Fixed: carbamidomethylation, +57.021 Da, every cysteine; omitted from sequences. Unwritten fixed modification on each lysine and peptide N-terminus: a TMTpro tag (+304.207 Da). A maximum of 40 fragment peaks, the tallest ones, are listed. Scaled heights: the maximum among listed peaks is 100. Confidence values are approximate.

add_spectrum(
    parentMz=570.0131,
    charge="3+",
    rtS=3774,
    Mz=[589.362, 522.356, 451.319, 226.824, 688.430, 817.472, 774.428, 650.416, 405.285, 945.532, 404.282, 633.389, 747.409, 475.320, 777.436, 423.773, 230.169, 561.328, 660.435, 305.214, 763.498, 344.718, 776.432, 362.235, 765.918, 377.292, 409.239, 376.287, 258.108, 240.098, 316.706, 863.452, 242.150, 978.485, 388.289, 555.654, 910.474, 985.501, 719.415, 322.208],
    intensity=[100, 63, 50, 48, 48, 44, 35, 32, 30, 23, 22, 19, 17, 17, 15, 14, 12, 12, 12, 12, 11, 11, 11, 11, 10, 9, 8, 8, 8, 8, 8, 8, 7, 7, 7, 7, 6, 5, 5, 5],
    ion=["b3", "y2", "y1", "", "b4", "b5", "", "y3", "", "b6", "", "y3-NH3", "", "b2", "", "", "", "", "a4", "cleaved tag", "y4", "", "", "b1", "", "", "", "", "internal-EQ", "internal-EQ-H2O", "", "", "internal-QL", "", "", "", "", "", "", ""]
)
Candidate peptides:
#1 GLNVEQLQAK | very strong, 99%
Mods: only the fixed ones | Matched intensity: 59% | Bonds covered: 9 of 9 | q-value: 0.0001 | Taxon: Bdellovibrio bacteriovorus

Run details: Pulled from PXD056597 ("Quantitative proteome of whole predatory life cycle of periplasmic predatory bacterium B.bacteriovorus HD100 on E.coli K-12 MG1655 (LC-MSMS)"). The analysed material came from Bdellovibrio bacteriovorus HD100. Recorded for this sample: strain: HD100 and K-12 MG1655; material: cell pellet; genotype: wild type; medium: Ca/HEPES buffer. Enzymatic digestion was performed using trypsin. Instrument of acquisition: Orbitrap Fusion Lumos.